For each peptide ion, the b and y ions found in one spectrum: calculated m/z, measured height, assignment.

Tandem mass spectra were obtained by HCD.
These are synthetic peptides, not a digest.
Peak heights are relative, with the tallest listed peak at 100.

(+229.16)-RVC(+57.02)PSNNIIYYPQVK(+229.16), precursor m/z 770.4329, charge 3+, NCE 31
• 350.731 → 34 [y4²⁺]
• 376.276 → 20 [y1]
• 386.271 → 1 [b1]
• 432.263 → 9 [y5²⁺]
• 472.253 → 3 [b6²⁺]
• 475.344 → 15 [y2]
• 529.274 → 38 [b7²⁺]
• 585.816 → 66 [b8²⁺]
• 603.403 → 10 [y3]
• 642.358 → 71 [b9²⁺]
• 645.370 → 1 [b3]
• 700.456 → 100 [y4]
• 723.890 → 62 [b10²⁺]
• 805.422 → 21 [b11²⁺]
• 863.519 → 23 [y5]
• 917.977 → 1 [b13²⁺]
• 943.498 → 1 [b6]
• 1026.582 → 23 [y6]
• 1057.541 → 8 [b7]
• 1139.666 → 9 [y7]
• 1170.625 → 9 [b8]
• 1283.709 → 9 [b9]
• 1446.772 → 7 [b10]
• 1609.836 → 6 [b11]

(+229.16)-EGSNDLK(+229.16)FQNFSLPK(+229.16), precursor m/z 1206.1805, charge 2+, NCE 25
• 359.213 → 4 [b1]
• 376.276 → 4 [y1]
• 473.328 → 100 [y2]
• 586.413 → 10 [y3]
• 617.309 → 2 [b4]
• 673.445 → 10 [y4]
• 732.336 → 27 [b5]
• 820.513 → 5 [y5]
• 840.516 → 26 [y10²⁺]
• 845.420 → 4 [b6]
• 869.962 → 3 [b11²⁺]
• 898.030 → 3 [y11²⁺]
• 913.478 → 7 [b12²⁺]
• 934.556 → 6 [y6]
• 970.020 → 20 [b13²⁺]
• 998.567 → 2 [y13²⁺]
• 1018.546 → 4 [b14²⁺]
• 1027.078 → 19 [y14²⁺]
• 1062.615 → 6 [y7]
• 1202.678 → 10 [b7]
• 1209.683 → 9 [y8]
• 1349.747 → 6 [b8]
• 1477.805 → 4 [b9]
• 1566.941 → 2 [y9]
• 1591.848 → 3 [b10]
• 1680.025 → 7 [y10]
• 1738.917 → 3 [b11]
• 1825.948 → 3 [b12]
• 1939.033 → 13 [b13]

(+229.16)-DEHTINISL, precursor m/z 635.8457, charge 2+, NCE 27
• 219.134 → 4 [y2]
• 332.218 → 2 [y3]
• 345.197 → 2 [b1]
• 356.677 → 9 [b4²⁺]
• 399.229 → 3 [y7²⁺]
• 413.219 → 8 [b5²⁺]
• 446.261 → 2 [y4]
• 470.240 → 100 [b6²⁺]
• 474.240 → 1 [b2]
• 526.782 → 50 [b7²⁺]
• 570.298 → 19 [b8²⁺]
• 611.299 → 4 [b3]
• 712.346 → 4 [b4]
• 825.430 → 6 [b5]
• 939.473 → 3 [b6]

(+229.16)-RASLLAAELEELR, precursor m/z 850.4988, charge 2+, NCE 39
• 175.119 → 86 [y1]
• 288.203 → 100 [y2]
• 386.271 → 28 [b1]
• 417.246 → 26 [y3]
• 421.276 → 11 [b6²⁺]
• 456.795 → 16 [b7²⁺]
• 457.308 → 6 [b2]
• 521.316 → 66 [b8²⁺]
• 544.340 → 5 [b3]
• 546.288 → 4 [y4]
• 577.858 → 24 [b9²⁺]
• 642.380 → 31 [b10²⁺]
• 657.424 → 7 [b4]
• 659.372 → 32 [y5]
• 706.901 → 31 [b11²⁺]
• 763.443 → 13 [b12²⁺]
• 770.509 → 6 [b5]
• 859.452 → 7 [y7]
• 912.583 → 7 [b7]
• 930.489 → 11 [y8]
• 1041.625 → 30 [b8]
• 1043.573 → 10 [y9]
• 1156.657 → 3 [y10]
• 1243.689 → 9 [y11]
• 1283.752 → 15 [b10]
• 1314.726 → 15 [y12]
• 1412.795 → 16 [b11]
• 1525.879 → 8 [b12]

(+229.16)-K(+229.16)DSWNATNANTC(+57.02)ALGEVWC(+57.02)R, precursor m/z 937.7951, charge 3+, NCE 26
• 351.731 → 100 [b2²⁺]
• 580.827 → 50 [b6²⁺]
• 631.351 → 50 [b7²⁺]
• 688.372 → 100 [b8²⁺]
• 723.891 → 100 [b9²⁺]
• 780.912 → 100 [b10²⁺]
• 806.361 → 100 [y6]
• 831.436 → 50 [b11²⁺]
• 919.445 → 50 [y7]

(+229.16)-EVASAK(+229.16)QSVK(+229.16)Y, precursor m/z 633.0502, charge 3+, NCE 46
• 359.213 → 100 [b1]
• 458.281 → 50 [b2]
• 522.826 → 8 [b6²⁺]
• 529.318 → 43 [b3]
• 539.339 → 31 [y2]
• 586.856 → 9 [b7²⁺]
• 616.350 → 53 [b4]
• 630.372 → 9 [b8²⁺]
• 638.407 → 11 [y3]
• 641.400 → 3 [y7²⁺]
• 687.387 → 23 [b5]
• 725.440 → 21 [y4]
• 853.498 → 11 [y5]

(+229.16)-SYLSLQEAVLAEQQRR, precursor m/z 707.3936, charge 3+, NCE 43
• 175.119 → 59 [y1]
• 294.172 → 13 [y4²⁺]
• 317.202 → 29 [b1]
• 331.220 → 3 [y2]
• 358.694 → 2 [y5²⁺]
• 394.212 → 4 [y6²⁺]
• 450.754 → 7 [y7²⁺]
• 459.279 → 2 [y3]
• 480.266 → 48 [b2]
• 500.288 → 4 [y8²⁺]
• 535.807 → 12 [y9²⁺]
• 587.337 → 6 [y4]
• 593.350 → 53 [b3]
• 600.328 → 3 [y10²⁺]
• 680.382 → 100 [b4]
• 716.380 → 4 [y5]
• 720.900 → 1 [y12²⁺]
• 764.416 → 5 [y13²⁺]
• 787.417 → 7 [y6]
• 793.466 → 34 [b5]
• 820.958 → 3 [y14²⁺]
• 900.501 → 6 [y7]
• 902.489 → 2 [y15²⁺]
• 921.524 → 18 [b6]
• 973.531 → 4 [b15²⁺]
• 999.569 → 3 [y8]
• 1050.567 → 10 [b7]
• 1070.607 → 3 [y9]
• 1121.604 → 10 [b8]
• 1220.672 → 2 [b9]
• 1527.824 → 1 [y13]

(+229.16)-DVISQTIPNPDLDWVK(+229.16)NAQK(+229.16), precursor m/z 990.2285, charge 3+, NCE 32
• 345.197 → 21 [b1]
• 376.276 → 21 [y1]
• 444.266 → 29 [b2]
• 504.334 → 7 [y2]
• 523.840 → 14 [y5²⁺]
• 557.350 → 36 [b3]
• 575.371 → 7 [y3]
• 644.382 → 14 [b4]
• 666.414 → 86 [y7²⁺]
• 689.414 → 14 [y4]
• 723.927 → 7 [y8²⁺]
• 772.440 → 21 [b5]
• 780.469 → 43 [y9²⁺]
• 873.488 → 36 [b6]
• 886.509 → 36 [y11²⁺]
• 986.572 → 57 [b7]
• 992.057 → 100 [y13²⁺]
• 1046.672 → 14 [y5]
• 1048.599 → 14 [y14²⁺]
• 1099.123 → 7 [y15²⁺]
• 1197.668 → 7 [b9]
• 1206.668 → 7 [y17²⁺]

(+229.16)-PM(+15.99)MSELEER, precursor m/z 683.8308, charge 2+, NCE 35
• 175.119 → 91 [y1]
• 304.162 → 100 [y2]
• 433.204 → 4 [y3]
• 474.258 → 7 [b2]
• 546.288 → 27 [y4]
• 605.299 → 3 [b3]
• 762.363 → 11 [y6]
• 821.373 → 15 [b5]
• 893.403 → 12 [y7]
• 934.458 → 8 [b6]
• 1063.500 → 5 [b7]

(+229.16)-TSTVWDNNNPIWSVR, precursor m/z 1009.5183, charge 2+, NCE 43
• 175.119 → 77 [y1]
• 274.187 → 15 [y2]
• 331.218 → 55 [b1]
• 361.219 → 23 [y3]
• 418.250 → 54 [b2]
• 519.298 → 100 [b3]
• 547.299 → 24 [y4]
• 618.366 → 76 [b4]
• 660.383 → 4 [y5]
• 757.436 → 36 [y6]
• 804.445 → 16 [b5]
• 871.478 → 8 [y7]
• 919.472 → 31 [b6]
• 985.521 → 5 [y8]
• 1033.515 → 10 [b7]
• 1099.564 → 37 [y9]
• 1147.558 → 8 [b8]
• 1214.591 → 9 [y10]
• 1261.601 → 12 [b9]
• 1358.654 → 2 [b10]
• 1400.671 → 9 [y11]
• 1499.739 → 2 [y12]

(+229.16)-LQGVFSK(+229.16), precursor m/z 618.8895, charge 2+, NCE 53
• 343.254 → 100 [b1]
• 376.276 → 30 [y1]
• 463.308 → 29 [y2]
• 471.313 → 61 [b2]
• 528.334 → 59 [b3]
• 610.376 → 14 [y3]
• 627.403 → 10 [b4]
• 709.445 → 1 [y4]
• 766.466 → 3 [y5]
• 774.471 → 1 [b5]
• 894.525 → 1 [y6]

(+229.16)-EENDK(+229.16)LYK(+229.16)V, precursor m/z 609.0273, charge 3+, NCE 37
• 359.213 → 18 [b1]
• 475.344 → 15 [y2]
• 488.255 → 10 [b2]
• 537.795 → 20 [b5²⁺]
• 554.878 → 100 [y5²⁺]
• 594.337 → 19 [b6²⁺]
• 602.298 → 7 [b3]
• 612.392 → 5 [y6²⁺]
• 638.407 → 21 [y3]
• 669.413 → 14 [y7²⁺]
• 675.869 → 19 [b7²⁺]
• 717.325 → 61 [b4]
• 733.935 → 19 [y8²⁺]
• 751.492 → 11 [y4]